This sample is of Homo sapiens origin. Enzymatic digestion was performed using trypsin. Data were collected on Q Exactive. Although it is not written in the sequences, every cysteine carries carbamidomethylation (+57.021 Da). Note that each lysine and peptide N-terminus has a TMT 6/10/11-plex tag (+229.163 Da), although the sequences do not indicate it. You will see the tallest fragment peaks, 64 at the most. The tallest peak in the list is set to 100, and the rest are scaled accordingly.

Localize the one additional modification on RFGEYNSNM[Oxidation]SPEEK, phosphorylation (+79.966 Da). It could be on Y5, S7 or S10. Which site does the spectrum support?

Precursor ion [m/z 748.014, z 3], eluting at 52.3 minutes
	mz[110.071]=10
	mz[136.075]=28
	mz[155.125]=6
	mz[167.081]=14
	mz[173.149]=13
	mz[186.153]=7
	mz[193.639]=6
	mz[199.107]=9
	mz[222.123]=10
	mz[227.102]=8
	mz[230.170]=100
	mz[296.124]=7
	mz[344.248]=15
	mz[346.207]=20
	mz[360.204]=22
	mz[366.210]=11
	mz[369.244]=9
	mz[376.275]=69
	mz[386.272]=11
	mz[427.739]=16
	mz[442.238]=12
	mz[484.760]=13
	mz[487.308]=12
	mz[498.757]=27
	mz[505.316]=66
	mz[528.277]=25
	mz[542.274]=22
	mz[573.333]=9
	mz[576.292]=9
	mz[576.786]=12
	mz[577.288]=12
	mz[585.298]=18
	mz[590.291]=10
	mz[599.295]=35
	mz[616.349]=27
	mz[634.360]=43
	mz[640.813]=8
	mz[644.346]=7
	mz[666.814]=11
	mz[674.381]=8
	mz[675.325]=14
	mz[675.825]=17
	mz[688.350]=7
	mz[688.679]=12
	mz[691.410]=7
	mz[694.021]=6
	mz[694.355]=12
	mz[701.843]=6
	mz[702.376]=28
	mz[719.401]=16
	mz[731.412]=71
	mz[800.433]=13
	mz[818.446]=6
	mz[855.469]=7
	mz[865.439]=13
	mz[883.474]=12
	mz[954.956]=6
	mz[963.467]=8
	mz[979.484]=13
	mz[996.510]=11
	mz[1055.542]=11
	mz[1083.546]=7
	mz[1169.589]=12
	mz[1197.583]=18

Agreement with b7 2+ at 542.274, b8 2+ at 599.295 and b8 at 1197.583 is found for S10 but not for S7. Putting the modification on S10 matches b6 2+ at 498.757, b7 2+ at 542.274 and b8 2+ at 599.295; putting it on Y5 does not. The site turns out to be S10: RFGEYNSNM[Oxidation]S[Phospho]PEEK.

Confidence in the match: very high
What each peak is: 136.075 = Y immonium, 193.639 = b1 2+, 199.107 = internal PE-CO, 227.102 = internal PE, 230.170 = cleaved tag, 360.204 = b4 2+, 366.210 = y4 2+, 376.275 = y1, 386.272 = b1, 487.308 = y2-H2O, 498.757 = b6 2+, 505.316 = y2, 542.274 = b7 2+, 573.333 = b3-NH3, 590.291 = b8-H2O 2+, 599.295 = b8 2+, 616.349 = y3-H2O, 634.360 = y3, 691.410 = a4, 702.376 = b4-NH3, 719.401 = b4, 731.412 = y4, 800.433 = y5-H3PO4, 865.439 = b5-NH3, 979.484 = b6-NH3, 996.510 = b6, 1055.542 = a7, 1083.546 = b7, 1169.589 = a8, 1197.583 = b8